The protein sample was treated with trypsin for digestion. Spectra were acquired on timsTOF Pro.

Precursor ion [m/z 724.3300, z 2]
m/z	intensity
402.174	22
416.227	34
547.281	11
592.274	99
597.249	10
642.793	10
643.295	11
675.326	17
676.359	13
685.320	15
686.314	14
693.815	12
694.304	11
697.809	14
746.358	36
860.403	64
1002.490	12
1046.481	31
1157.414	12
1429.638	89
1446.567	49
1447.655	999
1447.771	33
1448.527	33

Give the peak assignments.
y4: 416.227
y6: 675.326
y7: 746.358
y8: 860.403
y9: 1046.481
y10^2+: 592.274
y11^2+: 642.793
b3: 402.174
prec: 1447.655
y11^2+ isotope: 643.295

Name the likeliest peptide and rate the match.
YTHWNAQMPGSR 0.99